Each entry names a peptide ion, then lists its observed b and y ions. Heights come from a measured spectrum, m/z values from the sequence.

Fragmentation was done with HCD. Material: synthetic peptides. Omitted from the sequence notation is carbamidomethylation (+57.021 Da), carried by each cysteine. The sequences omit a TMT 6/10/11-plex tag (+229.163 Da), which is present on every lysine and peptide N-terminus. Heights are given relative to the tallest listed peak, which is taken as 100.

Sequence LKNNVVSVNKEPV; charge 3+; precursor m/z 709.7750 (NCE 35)
118.086 2 y1
215.139 28 y2
343.254 16 b1
350.760 7 b2^2+
407.781 9 b3^2+
464.803 84 b4^2+
514.337 100 b5^2+
563.871 64 b6^2+
607.387 40 b7^2+
656.921 8 b8^2+
701.440 10 y4
713.943 9 b9^2+
815.482 20 y5
892.572 4 b10^2+
893.035 5 y12^2+
914.551 8 y6
928.598 5 b4
957.093 6 b11^2+
1001.583 25 y7
1027.666 5 b5
1100.651 12 y8
1126.735 4 b6
1199.720 2 y9
1213.767 2 b7
1426.878 1 b9

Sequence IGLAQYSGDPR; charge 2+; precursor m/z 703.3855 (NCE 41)
175.119 38 y1
272.172 100 y2
343.254 7 b1
400.276 13 b2
513.360 13 b3
584.397 9 b4
712.456 7 b5
875.519 1 b6
1134.599 3 b9

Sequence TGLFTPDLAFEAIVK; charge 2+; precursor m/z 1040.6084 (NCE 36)
331.218 18 b1
376.276 89 y1
388.239 32 b2
475.344 51 y2
501.323 63 b3
588.428 22 y3
648.392 82 b4
659.465 32 y4
749.440 100 b5
788.508 19 y5
935.576 28 y6
961.519 56 b7
1006.613 24 y7
1074.603 25 b8
1119.698 36 y8
1145.640 44 b9
1331.777 73 y10
1421.751 9 b11
1432.825 10 y11
1492.788 24 b12
1579.893 8 y12